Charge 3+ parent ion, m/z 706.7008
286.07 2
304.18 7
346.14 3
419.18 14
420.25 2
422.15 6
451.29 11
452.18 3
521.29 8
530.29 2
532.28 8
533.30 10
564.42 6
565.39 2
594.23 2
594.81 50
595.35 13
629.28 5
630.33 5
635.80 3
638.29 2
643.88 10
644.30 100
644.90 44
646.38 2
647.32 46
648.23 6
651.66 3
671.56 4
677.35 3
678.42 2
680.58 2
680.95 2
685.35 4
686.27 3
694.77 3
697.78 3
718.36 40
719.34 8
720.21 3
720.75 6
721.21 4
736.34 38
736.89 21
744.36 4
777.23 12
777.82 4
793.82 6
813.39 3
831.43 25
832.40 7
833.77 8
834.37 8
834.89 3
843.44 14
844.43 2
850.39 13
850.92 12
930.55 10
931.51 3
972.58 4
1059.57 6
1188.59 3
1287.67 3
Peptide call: (tmtpro)-DIPNVSEEVLADLDER (prob. 0.99)
Modifications: a TMTpro tag on the N-terminus
Chemical formula: C84[13C]7H149N21[15N]2O34
Precursor error: -0.3 ppm
Intensity explained: 62%
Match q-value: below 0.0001
Protein match: DNA-directed RNA polymerase subunit beta (rpoB, A0A291QE99)
Residues: 758-773
Observed mass: 2117.081 Da
Order not shown by the fragments: D1-I2, P3-N4, S6-V9
Assigned peaks:
304.18 → y2
419.18 → y3
532.28 → y4
647.32 → y5
718.36 → y6
831.43 → y7
638.29 → y11++
533.30 → b2
744.36 → b4
843.44 → b5
1287.67 → b9
644.30 → b9++
736.34 → b11++
850.92 → b13++
972.58 → b15++
286.07 → y2-H2O
813.39 → y7-H2O
594.81 → y10++ or b8++
930.55 → b6 or y8
648.23 → y5 isotope
719.34 → y6 isotope
832.40 → y7 isotope
844.43 → b5 isotope

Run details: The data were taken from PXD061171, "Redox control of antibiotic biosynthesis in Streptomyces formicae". Sample organism: Streptomyces formicae. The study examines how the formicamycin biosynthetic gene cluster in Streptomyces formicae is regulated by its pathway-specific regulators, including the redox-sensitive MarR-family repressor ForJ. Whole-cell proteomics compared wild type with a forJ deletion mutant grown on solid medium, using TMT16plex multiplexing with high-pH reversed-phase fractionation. Sample conditions: material: whole-cell biomass; medium: SFM agar; time: 5 days growth. Proteins were cut into peptides with trypsin. How were the spectra acquired? On Orbitrap Eclipse, using CID. Fragment tolerance: 0.5 m/z.